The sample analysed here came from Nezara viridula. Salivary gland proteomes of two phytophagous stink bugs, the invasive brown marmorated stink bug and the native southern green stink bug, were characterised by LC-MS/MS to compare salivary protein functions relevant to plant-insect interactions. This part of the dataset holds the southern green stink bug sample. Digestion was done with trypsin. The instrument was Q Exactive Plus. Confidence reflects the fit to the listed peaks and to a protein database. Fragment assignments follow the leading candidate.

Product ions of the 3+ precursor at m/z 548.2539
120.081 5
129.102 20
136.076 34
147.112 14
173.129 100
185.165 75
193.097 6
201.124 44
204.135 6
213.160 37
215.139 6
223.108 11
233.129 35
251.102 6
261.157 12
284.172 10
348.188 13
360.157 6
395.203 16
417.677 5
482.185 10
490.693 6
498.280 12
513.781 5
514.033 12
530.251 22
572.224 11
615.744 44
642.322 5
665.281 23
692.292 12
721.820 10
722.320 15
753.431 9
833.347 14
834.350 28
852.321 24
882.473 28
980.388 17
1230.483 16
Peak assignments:
173.129	a2
185.165	internal VI-CO
201.124	b2
615.744	y9++
213.160	internal VI
136.076	Imm-Y
852.321	y6
665.281	y10++
980.388	y7
1230.483	y9
395.203	y3
722.320	y11++ iso1
692.292	y5
223.108	internal SY-CO
572.224	y8++
482.185	y7-NH3++
721.820	y11++
490.693	y7++
251.102	internal SY
Rank 1: TVIVSYQC[+57.0215]C[+57.0215]HGYR
Chance of being right: 0.99
PTMs: carbamidomethylation on C8 and carbamidomethylation on C9
Elemental formula: C70H107N21O21S2
Theoretical neutral mass: 1641.7392 Da
Matched intensity: 65%
Backbone bonds with an ion: 8 of 12
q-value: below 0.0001
Species: Nezara viridula
Observed mass: 1641.740 Da
Residues the ladder does not order: T1-V2, C9-H10, G11-R13